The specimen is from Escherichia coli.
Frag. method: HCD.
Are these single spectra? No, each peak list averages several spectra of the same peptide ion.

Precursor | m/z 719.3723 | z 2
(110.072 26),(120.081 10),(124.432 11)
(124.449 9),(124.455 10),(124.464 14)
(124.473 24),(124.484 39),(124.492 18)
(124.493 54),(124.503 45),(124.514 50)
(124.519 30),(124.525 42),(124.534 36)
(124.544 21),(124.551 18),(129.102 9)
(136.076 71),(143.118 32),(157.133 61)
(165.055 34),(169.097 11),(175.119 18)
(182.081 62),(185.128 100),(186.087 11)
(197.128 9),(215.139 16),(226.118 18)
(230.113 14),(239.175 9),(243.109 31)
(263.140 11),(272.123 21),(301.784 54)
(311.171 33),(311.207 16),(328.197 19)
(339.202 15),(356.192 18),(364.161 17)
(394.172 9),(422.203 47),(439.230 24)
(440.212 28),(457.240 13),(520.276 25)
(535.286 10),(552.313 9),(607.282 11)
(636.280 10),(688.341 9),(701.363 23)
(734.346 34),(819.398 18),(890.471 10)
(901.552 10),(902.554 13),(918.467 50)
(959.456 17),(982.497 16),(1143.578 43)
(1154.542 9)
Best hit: LAVGDPEHVPAGIY (very strong)
PTMs: none
Molecular formula: C66H100N16O20
Calculated monoisotopic mass: 1436.7300 Da
Explained intensity: 36%
Cleavages seen: 7 of 13
Protein: Molybdate-binding protein ModA (modA, P37329)
Protein positions: 139-152
Taxon: Escherichia coli
Assignments: 185.13 b2 | 136.08 imm Y | 182.08 y1 | 157.13 a2 | 918.47 b9 | 1143.58 b12 | 110.07 imm H | 520.28 y5 | 272.12 VGD internal | 819.40 b8 | 226.12 PAG internal | 364.16 PEH internal | 982.50 y9 | 339.20 PAGI internal | 535.29 b6-H2O | 890.47 a9 | 1154.54 y11